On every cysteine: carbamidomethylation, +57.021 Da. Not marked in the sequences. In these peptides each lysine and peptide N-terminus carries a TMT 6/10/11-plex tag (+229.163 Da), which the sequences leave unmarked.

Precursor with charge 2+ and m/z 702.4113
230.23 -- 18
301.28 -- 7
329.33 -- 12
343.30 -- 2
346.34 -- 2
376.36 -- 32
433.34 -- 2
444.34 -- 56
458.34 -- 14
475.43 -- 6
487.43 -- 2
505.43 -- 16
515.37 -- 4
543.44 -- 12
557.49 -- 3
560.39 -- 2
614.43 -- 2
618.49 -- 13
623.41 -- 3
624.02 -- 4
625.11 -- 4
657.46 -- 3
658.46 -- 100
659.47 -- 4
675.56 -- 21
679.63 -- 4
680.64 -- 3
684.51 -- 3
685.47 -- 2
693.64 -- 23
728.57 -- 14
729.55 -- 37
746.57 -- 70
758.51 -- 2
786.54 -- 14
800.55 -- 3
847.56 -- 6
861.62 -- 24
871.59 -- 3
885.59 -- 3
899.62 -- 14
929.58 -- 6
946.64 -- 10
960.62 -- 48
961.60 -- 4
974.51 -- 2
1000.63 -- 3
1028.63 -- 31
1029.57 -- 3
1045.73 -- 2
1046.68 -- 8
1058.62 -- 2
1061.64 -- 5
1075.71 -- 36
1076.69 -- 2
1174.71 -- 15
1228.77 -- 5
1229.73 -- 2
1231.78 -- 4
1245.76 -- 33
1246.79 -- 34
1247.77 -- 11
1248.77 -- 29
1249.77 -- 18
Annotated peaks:
376.36 y1
505.43 y2
618.49 y3
746.57 y4
861.62 y5
960.62 y6
1075.71 y7
329.33 b1
444.34 b2
543.44 b3
658.46 b4
786.54 b5
899.62 b6
1028.63 b7
487.43 y2-H2O
728.57 y4-H2O
729.55 y4-NH3
1058.62 y7-NH3
301.28 a1
515.37 a3
758.51 a5
871.59 a6
1000.63 a7
693.64 prec-H2O^2+
659.47 b4 M+1
961.60 y6 M+1
1029.57 b7 M+1
1076.69 y7 M+1
Call: VDVDQLEK, very high, 99%
Calculated mass: 1402.8073 Da; Mass error: +0.5 ppm; Cleavages seen: 7 of 7; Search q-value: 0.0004; Organism: Homo sapiens; Measured neutral mass: 1402.808 Da; Order not shown by the fragments: none

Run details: The origin of the sample is Homo sapiens. Recorded for this sample: run type: fraction series; strain: Jurkat; material: cells; health: T-cell acute lymphoblastic leukemia cell line; time: 4 hours; tmt channels: vehicle (DMSO) x3, ALV1 1 µM, ALV2 1 µM; fraction: 13. Digestion: trypsin. Instrument and fragmentation method: Orbitrap Fusion Lumos, CID. MS2 resolution: low (0.5 m/z tolerance).